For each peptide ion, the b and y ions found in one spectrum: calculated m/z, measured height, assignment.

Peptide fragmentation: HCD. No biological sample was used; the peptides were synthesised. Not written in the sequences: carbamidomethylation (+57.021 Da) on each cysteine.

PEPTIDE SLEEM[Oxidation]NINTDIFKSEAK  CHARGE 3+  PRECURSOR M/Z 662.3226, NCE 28
147.113 20 (y1)
201.123 89 (b2)
218.150 33 (y2)
330.166 25 (b3)
411.740 4 (y7++)
434.225 23 (y4)
459.209 7 (b4)
469.253 5 (y8++)
519.777 6 (y9++)
562.320 6 (y5)
576.798 64 (y10++)
606.244 28 (b5)
633.340 19 (y11++)
690.362 35 (y12++)
709.388 23 (y6)
763.880 48 (y13++)
819.888 20 (b14++)
822.472 6 (y7)
828.401 54 (y14++)
884.409 35 (b15++)
892.922 100 (y15++)
937.499 17 (y8)
1038.547 15 (y9)
1152.589 53 (y10)
1265.674 6 (y11)
1379.717 5 (y12)

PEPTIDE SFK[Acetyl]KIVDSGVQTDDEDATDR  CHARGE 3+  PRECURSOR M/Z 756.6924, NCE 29
175.119 27 (y1)
290.146 4 (y2)
391.194 7 (y3)
405.213 25 (b3)
462.231 44 (y4)
502.774 15 (b9++)
577.258 34 (y5)
646.392 22 (b5)
706.300 30 (y6)
724.375 4 (b13++)
745.461 19 (b6)
821.327 48 (y7)
860.488 15 (b7)
936.354 66 (y8)
947.520 19 (b8)
1004.541 42 (b9)
1037.402 100 (y9)
1103.609 27 (b10)
1165.460 33 (y10)

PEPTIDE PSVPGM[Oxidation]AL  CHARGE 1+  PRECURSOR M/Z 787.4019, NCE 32
185.092 3 (b2)
284.160 3 (b3)
350.174 7 (y3)
381.213 3 (b4)
407.196 4 (y4)
438.235 2 (b5)
504.249 100 (y5)
585.270 4 (b6)
603.317 6 (y6)
656.307 7 (b7)

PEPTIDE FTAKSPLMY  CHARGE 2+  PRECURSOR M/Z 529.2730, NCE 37
182.081 100 (y1)
249.123 21 (b2)
313.122 34 (y2)
316.674 15 (b6++)
320.160 2 (b3)
448.255 14 (b4)
523.258 15 (y4)
535.287 27 (b5)
610.291 3 (y5)
632.340 10 (b6)
738.385 2 (y6)
745.424 22 (b7)
809.423 4 (y7)
876.465 3 (b8)
910.470 2 (y8)

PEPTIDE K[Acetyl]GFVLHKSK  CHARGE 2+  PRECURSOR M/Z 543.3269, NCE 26
147.113 43 (y1)
228.134 71 (b2)
234.145 73 (y2)
362.240 60 (y3)
375.203 100 (b3)
426.758 19 (b7++)
429.763 17 (y7++)
458.274 5 (y8++)
470.274 35 (b8++)
474.271 29 (b4)
499.299 76 (y4)
587.355 18 (b5)
612.383 85 (y5)
711.451 54 (y6)
724.414 53 (b6)
852.509 65 (b7)
858.520 59 (y7)
915.541 72 (y8)
939.541 27 (b8)

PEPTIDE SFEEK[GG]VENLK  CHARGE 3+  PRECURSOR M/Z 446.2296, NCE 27
147.113 28 (y1)
235.108 66 (b2)
260.197 18 (y2)
301.679 3 (y5++)
364.150 16 (b3)
368.169 2 (b5++)
374.240 31 (y3)
422.748 28 (y6++)
487.269 12 (y7++)
493.193 9 (b4)
503.282 100 (y4)
551.791 23 (y8++)
602.351 92 (y5)
625.325 19 (y9++)
735.331 7 (b5)
834.399 1 (b6)
844.489 13 (y6)
973.531 5 (y7)

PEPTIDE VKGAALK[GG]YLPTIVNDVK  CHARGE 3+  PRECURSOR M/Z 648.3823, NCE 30
147.113 4 (y1)
228.171 7 (b2)
246.181 11 (y2)
285.192 3 (b3)
356.229 3 (b4)
361.208 2 (y3)
391.748 2 (b7++)
427.266 5 (b5)
443.256 22 (y8++)
473.279 5 (b8++)
475.251 9 (y4)
499.798 2 (y9++)
529.821 5 (b9++)
540.350 11 (b6)
574.320 13 (y5)
687.404 11 (y6)
758.940 1 (y12++)
782.488 12 (b7)
788.451 13 (y7)
849.483 1 (b15++)
858.488 2 (y15++)
885.504 100 (y8)
945.552 12 (b8)
998.588 8 (y9)
1058.636 12 (b9)
1161.651 6 (y10)

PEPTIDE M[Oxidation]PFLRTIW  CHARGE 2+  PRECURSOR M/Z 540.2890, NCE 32
205.097 63 (y1)
245.095 14 (b2)
318.181 6 (y2)
381.702 13 (b6++)
392.164 14 (b3)
438.244 8 (b7++)
466.771 41 (y7++)
575.330 34 (y4)
688.414 73 (y5)
762.397 16 (b6)
835.482 100 (y6)
875.481 21 (b7)
932.535 92 (y7)

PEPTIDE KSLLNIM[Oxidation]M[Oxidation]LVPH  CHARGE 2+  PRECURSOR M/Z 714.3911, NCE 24
156.077 11 (y1)
253.130 100 (y2)
352.198 4 (y3)
1175.653 37 (b10)

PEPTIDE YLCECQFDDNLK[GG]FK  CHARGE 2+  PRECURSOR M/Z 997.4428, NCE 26
147.113 9 (y1)
277.155 19 (b2)
294.181 40 (y2)
437.185 36 (b3)
536.319 35 (y3)
566.228 15 (b4)
649.403 8 (y4)
714.832 7 (y10++)
726.259 10 (b5)
763.446 22 (y5)
850.856 20 (b12++)
859.369 100 (y12++)
878.473 26 (y6)
993.500 44 (y7)
1001.386 13 (b7)
1116.412 6 (b8)
1140.568 58 (y8)
1268.627 32 (y9)
1428.658 43 (y10)
1458.566 9 (b11)
1557.700 30 (y11)
1700.704 6 (b12)

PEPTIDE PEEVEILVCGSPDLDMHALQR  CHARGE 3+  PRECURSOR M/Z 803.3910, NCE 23
227.103 44 (b2)
356.145 44 (b3)
455.214 33 (b4)
584.256 44 (b5)
598.298 56 (y10++)
624.358 11 (y5)
641.814 11 (y11++)
670.325 33 (y12++)
697.340 56 (b6)
750.340 89 (y13++)
799.874 100 (y14++)
810.424 44 (b7)
856.416 89 (y15++)
909.493 33 (b8)
912.958 56 (y16++)
977.480 56 (y17++)
1027.014 33 (y18++)
1091.535 56 (y19++)
1195.589 33 (y10)

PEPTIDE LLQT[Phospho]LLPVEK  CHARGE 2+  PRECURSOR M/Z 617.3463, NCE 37
147.113 11 (y1)
227.175 11 (b2)
276.155 21 (y2)
355.234 4 (b3)
375.224 5 (y3)
472.277 100 (y4)
585.361 19 (y5)
698.445 9 (y6)
879.459 2 (y7)